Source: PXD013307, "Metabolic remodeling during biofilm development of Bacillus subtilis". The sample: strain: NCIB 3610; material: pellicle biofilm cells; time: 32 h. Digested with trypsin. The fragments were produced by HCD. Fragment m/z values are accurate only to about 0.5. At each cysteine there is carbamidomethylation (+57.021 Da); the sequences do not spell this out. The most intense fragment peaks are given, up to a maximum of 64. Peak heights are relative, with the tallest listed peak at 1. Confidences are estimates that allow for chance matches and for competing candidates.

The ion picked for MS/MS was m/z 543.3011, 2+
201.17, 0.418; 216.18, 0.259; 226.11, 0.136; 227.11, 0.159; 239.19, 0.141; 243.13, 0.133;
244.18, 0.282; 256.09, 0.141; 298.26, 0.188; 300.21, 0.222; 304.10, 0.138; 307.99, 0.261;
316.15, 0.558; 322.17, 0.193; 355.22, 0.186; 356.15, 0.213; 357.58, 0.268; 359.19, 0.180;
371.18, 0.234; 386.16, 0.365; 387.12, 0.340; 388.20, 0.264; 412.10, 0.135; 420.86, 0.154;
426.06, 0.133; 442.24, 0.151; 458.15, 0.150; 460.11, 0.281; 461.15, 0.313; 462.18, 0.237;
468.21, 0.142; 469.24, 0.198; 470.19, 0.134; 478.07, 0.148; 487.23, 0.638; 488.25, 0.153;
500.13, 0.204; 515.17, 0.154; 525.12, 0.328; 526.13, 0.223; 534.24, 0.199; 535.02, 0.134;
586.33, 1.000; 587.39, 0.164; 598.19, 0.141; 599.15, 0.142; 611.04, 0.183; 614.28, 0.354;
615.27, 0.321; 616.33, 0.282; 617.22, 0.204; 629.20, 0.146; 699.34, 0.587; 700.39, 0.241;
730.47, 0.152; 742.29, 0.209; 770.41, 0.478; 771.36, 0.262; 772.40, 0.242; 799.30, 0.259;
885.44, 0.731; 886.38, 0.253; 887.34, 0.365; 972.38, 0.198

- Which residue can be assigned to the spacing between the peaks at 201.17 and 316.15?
  A gap of 114.98 fits aspartate (D), residue mass 115.03.

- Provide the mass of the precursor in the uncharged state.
  Evaluating 2 × (m/z − 1.00728) gives 1084.588 Da.

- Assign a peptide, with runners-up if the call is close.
  - AEDALVVNVR, firm

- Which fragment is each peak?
  201.17 = b2; 316.15 = b3; 359.19 = a4; 371.18 = y3-NH3; 386.16 = y7++; 388.20 = y3; 469.24 = y4-H2O; 487.23 = y4; 488.25 = y4 isotope; 500.13 = b5; 534.24 = parent-H2O++; 586.33 = y5; 587.39 = y5 isotope; 699.34 = y6; 700.39 = y6 isotope; 770.41 = y7; 771.36 = y7 isotope; 885.44 = y8; 886.38 = y8 isotope